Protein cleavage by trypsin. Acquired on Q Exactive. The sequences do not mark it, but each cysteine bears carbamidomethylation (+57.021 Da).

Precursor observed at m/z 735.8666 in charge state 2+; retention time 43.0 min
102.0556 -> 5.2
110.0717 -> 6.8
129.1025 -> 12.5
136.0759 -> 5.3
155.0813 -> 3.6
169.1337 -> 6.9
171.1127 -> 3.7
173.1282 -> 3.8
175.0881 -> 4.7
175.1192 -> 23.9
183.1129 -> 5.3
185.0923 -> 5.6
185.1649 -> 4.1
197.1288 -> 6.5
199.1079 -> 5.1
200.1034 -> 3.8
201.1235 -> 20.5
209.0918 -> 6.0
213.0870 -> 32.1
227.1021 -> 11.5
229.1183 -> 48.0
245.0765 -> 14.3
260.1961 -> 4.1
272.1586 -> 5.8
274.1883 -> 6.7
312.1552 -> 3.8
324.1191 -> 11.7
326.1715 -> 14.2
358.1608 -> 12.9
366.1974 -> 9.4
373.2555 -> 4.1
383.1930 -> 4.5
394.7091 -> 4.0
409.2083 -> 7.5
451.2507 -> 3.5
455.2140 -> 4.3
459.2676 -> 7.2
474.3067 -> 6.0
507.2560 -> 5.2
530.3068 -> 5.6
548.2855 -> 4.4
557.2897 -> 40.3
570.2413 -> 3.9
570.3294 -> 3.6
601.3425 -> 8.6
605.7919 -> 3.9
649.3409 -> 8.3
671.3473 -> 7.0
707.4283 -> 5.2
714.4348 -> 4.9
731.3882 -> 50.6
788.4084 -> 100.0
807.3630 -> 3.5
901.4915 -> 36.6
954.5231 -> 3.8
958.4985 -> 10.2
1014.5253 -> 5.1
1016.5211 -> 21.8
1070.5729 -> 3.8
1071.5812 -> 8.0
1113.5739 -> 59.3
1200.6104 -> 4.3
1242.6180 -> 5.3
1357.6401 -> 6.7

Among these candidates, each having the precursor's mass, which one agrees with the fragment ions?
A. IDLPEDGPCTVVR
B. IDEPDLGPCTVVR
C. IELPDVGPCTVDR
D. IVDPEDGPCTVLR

Option B. Matches among the b and y ions: 11 for A, 19 for B, 2 for C and 2 for D.

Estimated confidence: high
Identified fragments:
102.06,imm E
155.08,int(GP)
171.11,int(LG)
175.12,y_1
185.09,int(PD-CO)
199.11,int(EP-CO)
201.12,a_2
209.09,int(EP-H2O)
213.09,int(PD)
227.10,int(EP)
229.12,b_2
245.08,int(DE)
274.19,y_2
326.17,int(PDL)
358.16,b_3
366.20,y_6^2+
373.26,y_3
383.19,int(PDLG)
394.71,y_7^2+
451.25,y_8^2+
455.21,b_4
474.31,y_4
548.29,y_10-H2O^2+
557.29,y_10^2+
570.24,b_5
731.39,y_6
788.41,y_7
901.49,y_8
1016.52,y_9
1113.57,y_10
1242.62,y_11
1357.64,y_12